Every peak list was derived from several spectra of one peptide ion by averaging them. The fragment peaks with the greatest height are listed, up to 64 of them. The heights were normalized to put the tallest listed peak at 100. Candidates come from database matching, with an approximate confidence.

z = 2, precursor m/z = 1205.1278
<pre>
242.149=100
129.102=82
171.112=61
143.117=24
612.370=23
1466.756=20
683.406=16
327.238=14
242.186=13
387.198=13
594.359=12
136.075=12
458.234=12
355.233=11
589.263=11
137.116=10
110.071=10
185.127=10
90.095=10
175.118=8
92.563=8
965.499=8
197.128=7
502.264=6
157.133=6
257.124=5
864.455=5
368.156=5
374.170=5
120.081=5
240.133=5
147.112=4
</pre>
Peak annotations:
y1 +K 147.11
y7 864.46
y8 +T 965.50
y12 1466.76
b2 +AV 171.11
b3 +A 242.15
b4 +L 355.23
b6 +KE 612.37
b7 +A 683.41
y1-H2O 129.10
b6-H2O 594.36
a2 143.12
a4 327.24
internal-AL-CO 157.13
internal-AL 185.13
internal-LK 242.19
internal-QQ 257.12
internal-PEF 374.17
internal-PEFK 502.26
F immonium 120.08
Y immonium 136.08
Best hit: AVALKEAMEPEFKTYQQQVAK - fairly high
Formula: C108H173N27O33S; Calculated monoisotopic mass: 2408.2410 Da; Intensity explained: 82%; Source protein: Serine hydroxymethyltransferase (glyA, P0A825); Residues: 273-293; Protein's organism: Escherichia coli; Order not shown by the fragments: A1-V2, K5-E6, M8-E9, P10-K13, Y15-A20

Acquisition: Origin (species): Escherichia coli. Fragmentation: HCD.